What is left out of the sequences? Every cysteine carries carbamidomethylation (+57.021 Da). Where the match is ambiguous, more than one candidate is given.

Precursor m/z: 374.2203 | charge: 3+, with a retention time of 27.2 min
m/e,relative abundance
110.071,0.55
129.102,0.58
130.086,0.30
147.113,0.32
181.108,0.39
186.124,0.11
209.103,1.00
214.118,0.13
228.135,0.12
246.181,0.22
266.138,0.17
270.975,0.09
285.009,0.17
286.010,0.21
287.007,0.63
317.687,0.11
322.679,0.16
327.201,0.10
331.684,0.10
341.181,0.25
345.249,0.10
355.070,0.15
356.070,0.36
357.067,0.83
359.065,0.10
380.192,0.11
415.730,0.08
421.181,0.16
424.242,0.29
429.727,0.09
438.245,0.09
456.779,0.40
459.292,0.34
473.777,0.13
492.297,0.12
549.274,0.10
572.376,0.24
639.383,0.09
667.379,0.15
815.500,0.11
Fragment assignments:
- y1, 147.113
- y2, 246.181
- y3, 345.249
- y4, 459.292
- y5, 572.376
- y7, 815.500
- y8²⁺, 456.779
- y9²⁺, 492.297
- b2, 209.103
- b4, 421.181
- b5, 549.274
- b6²⁺, 331.684
- y1-H2O, 129.102
- y1-NH3, 130.086
- b5-H2O²⁺, 266.138
- b6-H2O²⁺, 322.679
- b7-NH3²⁺, 380.192
- b8-NH3²⁺, 429.727
- a2, 181.108
- int(NV-CO), 186.124
- int(NV), 214.118
- int(LN), 228.135
- int(LNV), 327.201
- int(PDK), 341.181
- int(PDKLNV), 667.379
- immonium H, 110.071
Interpretation: HAPDKLNVVK
Confidence: 99%
Could also be: -
Modifications: none; Theoretical neutral mass: 1119.6400 Da; Share of listed intensity explained: 66%; From protein: Alpha-parvin (PARVA, Q9NVD7); Protein positions: 256-265; Organism: Homo sapiens; Measured neutral mass: 1119.639 Da; Order not shown by the fragments: none

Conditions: Source organism: Homo sapiens. Fragmentation = HCD.